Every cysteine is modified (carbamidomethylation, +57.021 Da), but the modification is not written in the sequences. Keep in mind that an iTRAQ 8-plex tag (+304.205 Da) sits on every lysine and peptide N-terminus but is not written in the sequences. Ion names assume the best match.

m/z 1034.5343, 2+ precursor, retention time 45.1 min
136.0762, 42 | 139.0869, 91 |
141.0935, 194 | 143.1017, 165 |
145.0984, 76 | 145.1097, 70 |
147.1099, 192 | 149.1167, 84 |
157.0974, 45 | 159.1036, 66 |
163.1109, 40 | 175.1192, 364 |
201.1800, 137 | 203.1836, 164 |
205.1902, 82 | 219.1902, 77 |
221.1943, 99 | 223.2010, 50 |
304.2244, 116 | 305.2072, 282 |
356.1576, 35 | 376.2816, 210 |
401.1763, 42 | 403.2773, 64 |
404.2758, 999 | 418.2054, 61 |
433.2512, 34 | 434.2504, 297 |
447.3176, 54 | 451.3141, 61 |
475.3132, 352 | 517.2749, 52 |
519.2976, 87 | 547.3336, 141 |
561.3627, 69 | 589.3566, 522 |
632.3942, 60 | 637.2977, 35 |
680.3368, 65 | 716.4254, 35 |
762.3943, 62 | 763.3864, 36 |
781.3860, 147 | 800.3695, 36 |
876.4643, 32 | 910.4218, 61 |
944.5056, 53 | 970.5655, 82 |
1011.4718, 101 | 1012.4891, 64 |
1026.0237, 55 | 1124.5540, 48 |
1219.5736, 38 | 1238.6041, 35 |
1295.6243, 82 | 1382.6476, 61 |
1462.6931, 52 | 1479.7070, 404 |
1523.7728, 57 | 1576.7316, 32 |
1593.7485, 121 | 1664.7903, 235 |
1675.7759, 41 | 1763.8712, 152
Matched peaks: 175.1192 y1 | 418.2054 y3 | 517.2749 y4 | 680.3368 y5 | 781.3860 y6 | 910.4218 y7 | 1011.4718 y8 | 1124.5540 y9 | 1238.6041 y10 | 1295.6243 y11 | 1382.6476 y12 | 1479.7070 y13 | 1593.7485 y14 | 1664.7903 y15 | 404.2758 b1 | 475.3132 b2 | 589.3566 b3 | 944.5056 b7 | 401.1763 y3-NH3 | 763.3864 y6-H2O | 1462.6931 y13-NH3 | 1576.7316 y14-NH3 | 376.2816 a1 | 447.3176 a2 | 561.3627 a3 | 1026.0237 p-NH3²⁺ | 356.1576 NPSG internal | 136.0762 imm. Y
Proposed peptide: VANPSGNLTETYVQDR - firm, 99%
Calculated mass: 2067.0540 Da
Share of listed intensity explained: 56%
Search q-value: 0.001
Protein's organism: Sus scrofa

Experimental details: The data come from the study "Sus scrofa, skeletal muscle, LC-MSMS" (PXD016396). Source species: Sus scrofa domesticus. The sample: run type: fraction series; strain: Duroc x Landrace x Large White crossbred; material: longissimus dorsi skeletal muscle; multiplexed diets: control (1.31% lysine), lysine deficiency (0.83% lysine), lysine rescue, pooled reference; fraction: 12. Digestion protease: trypsin. The fragmentation method was HCD, and the measurements were made on Orbitrap Fusion.